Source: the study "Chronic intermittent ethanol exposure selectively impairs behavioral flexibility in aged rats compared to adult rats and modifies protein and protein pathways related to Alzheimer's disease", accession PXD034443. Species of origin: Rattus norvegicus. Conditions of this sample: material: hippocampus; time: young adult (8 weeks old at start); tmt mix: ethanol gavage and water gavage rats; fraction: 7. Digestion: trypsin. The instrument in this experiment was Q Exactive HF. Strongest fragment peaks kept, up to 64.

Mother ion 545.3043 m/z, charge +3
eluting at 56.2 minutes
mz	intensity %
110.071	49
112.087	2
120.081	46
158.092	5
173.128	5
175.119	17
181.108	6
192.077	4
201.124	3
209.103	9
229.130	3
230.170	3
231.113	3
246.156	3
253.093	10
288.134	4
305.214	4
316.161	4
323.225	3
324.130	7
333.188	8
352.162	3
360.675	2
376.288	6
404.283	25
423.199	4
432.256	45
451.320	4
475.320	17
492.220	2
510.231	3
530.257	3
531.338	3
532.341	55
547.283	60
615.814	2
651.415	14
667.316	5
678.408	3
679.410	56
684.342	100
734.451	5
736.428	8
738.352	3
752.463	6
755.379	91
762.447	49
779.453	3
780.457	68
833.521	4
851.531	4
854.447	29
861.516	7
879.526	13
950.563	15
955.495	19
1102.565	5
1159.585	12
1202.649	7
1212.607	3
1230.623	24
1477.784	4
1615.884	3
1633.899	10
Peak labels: 175.12 (y1 +R) | 246.16 (y2 +A) | 333.19 (y3 +S) | 432.26 (y4 +V) | 547.28 (y5 +D) | 684.34 (y6 +H) | 755.38 (y7 +A) | 854.45 (y8 +V) | 955.50 (y9 +T) | 1102.57 (y10 +F) | 1159.59 (y11 +G) | 1230.62 (y12 +A) | 615.81 (y12 2+) | 404.28 (b1 +[TMTpro]-V) | 475.32 (b2 +A) | 532.34 (b3 +G) | 679.41 (b4 +F) | 780.46 (b5 +T) | 879.53 (b6 +V) | 950.56 (b7 +A) | 1202.65 (b9 +HD) | 158.09 (y1-NH3) | 229.13 (y2-NH3) | 316.16 (y3-NH3) | 530.26 (y5-NH3) | 667.32 (y6-NH3) | 738.35 (y7-NH3) | 1212.61 (y12-H2O) | 762.45 (b5-H2O) | 861.52 (b6-H2O) | 376.29 (a1) | 651.42 (a4) | 752.46 (a5) | 851.53 (a6) | 1633.90 (precursor) | 173.13 (internal TV-CO) | 181.11 (internal AH-CO) | 201.12 (internal TV) | 209.10 (internal AH) | 253.09 (internal HD) | 324.13 (internal AHD) | 352.16 (internal HDV) | 423.20 (internal VAHD) | 110.07 (imm. H) | 112.09 (imm. R-NH3) | 120.08 (imm. F) | 305.21 (cleaved tag)
Putative peptide: [TMTpro]-VAGFTVAHDVSAR (99%)
Chemical formula: C66[13C]7H117N19[15N]2O21 | Monoisotopic mass: 1632.8908 Da | Explained intensity: 94% | Protein match: Oxaloacetate tautomerase Fahd2a, mitochondrial (Fahd2a, B2RYW9) | Residues: 182-194 | Precursor neutral mass: 1632.891 Da | Specificity: one end was not made by the enzyme